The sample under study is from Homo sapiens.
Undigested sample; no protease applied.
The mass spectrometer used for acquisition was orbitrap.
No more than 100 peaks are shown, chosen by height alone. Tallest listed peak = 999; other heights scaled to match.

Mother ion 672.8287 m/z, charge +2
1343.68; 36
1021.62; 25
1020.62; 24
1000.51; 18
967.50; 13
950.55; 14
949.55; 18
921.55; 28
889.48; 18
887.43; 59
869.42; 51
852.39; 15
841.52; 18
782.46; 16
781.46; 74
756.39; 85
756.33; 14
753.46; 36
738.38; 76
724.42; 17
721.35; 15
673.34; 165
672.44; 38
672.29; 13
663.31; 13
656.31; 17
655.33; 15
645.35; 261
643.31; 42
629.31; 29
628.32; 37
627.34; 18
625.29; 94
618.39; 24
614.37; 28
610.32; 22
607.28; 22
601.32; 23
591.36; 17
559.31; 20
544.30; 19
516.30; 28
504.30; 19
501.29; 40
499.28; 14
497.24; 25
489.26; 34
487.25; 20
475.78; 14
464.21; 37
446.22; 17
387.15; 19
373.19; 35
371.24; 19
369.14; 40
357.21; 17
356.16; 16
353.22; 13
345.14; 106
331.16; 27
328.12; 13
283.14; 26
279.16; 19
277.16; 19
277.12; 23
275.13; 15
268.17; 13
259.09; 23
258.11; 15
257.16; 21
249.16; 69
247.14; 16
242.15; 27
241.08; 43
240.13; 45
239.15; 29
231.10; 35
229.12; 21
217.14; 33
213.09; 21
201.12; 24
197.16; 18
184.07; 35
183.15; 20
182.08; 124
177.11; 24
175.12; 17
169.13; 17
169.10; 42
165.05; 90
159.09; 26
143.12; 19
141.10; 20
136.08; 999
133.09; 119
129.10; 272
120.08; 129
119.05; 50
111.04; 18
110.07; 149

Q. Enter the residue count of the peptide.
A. 10 amino acid residues.

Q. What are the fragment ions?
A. 136.08 (immonium Y), 182.08 (y1), 231.10 (a2), 241.08 (b2-18), 259.09 (b2), 345.14 (y2), 369.14 (b3-18), 373.19 (internal-QLM), 387.15 (b3), 497.24 (b4-18), 501.29 (internal-KQLM), 625.29 (b5-18), 643.31 (b5), 738.38 (b6-18), 756.39 (b6), 869.42 (b7-18), 887.43 (b7), 1000.51 (b8)

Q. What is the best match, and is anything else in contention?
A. EEQKQLMLYY
Estimated confidence: very strong, 99%
Other candidates: none

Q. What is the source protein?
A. Cilia- and flagella-associated protein 298 (CFAP298, P57076), residues 237 to 246.

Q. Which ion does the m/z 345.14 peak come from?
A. m/z 345.14 corresponds to y2, i.e. the last 2 residues (YY), charge 1+.

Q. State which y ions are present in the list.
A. y1 and y2.